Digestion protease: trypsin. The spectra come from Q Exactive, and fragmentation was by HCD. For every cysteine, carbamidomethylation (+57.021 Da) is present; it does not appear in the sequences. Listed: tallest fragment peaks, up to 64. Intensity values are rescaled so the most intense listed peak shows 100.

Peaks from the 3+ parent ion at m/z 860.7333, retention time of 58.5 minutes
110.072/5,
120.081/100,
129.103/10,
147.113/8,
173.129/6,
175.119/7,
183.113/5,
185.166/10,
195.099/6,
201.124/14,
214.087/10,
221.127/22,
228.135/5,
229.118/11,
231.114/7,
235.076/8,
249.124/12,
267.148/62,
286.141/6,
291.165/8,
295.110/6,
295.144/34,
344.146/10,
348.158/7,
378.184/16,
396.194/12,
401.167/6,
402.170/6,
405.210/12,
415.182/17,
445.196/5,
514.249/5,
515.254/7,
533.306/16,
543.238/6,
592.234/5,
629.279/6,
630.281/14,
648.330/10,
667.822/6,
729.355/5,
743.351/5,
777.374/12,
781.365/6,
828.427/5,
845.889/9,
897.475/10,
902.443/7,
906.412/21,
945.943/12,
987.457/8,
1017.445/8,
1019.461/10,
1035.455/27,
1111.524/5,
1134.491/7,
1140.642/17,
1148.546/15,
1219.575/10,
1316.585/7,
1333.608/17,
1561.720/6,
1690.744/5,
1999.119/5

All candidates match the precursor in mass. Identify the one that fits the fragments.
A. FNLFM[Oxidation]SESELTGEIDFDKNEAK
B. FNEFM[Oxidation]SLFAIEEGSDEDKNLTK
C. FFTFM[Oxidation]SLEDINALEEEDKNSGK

Best fit: C
The counts of b and y ions that match are 1 for A, 1 for B and 21 for C.

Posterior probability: 99%
Fragment annotation: {"F immonium": 120.081, "y1-H2O+": 129.103, "y1+": 147.113, "int. SL-CO": 173.129, "int. SL-H2O": 183.113, "int. SL": 201.124, "int. FT-CO": 221.127, "int. IN": 228.135, "int. DI": 229.118, "int. FT-H2O": 231.114, "int. M[Oxidation]S": 235.076, "int. FT": 249.124, "a2+": 267.148, "y3+": 291.165, "int. FM[Oxidation]": 295.110, "b2+": 295.144, "int. M[Oxidation]SL": 348.158, "b3-H2O+": 378.184, "b3+": 396.194, "y4+": 405.210, "y8-NH3++": 445.196, "y5+": 533.306, "y6+": 648.330, "y7+": 777.374, "y14++": 781.365, "y15++": 845.889, "y16++": 902.443, "y8+": 906.412, "y17++": 945.943, "y9-H2O+": 1017.445, "b8+": 1019.461, "y9+": 1035.455, "b9+": 1134.491, "y10+": 1148.546, "y11+": 1219.575, "y12-NH3+": 1316.585, "y12+": 1333.608, "y14+": 1561.720, "y15+": 1690.744}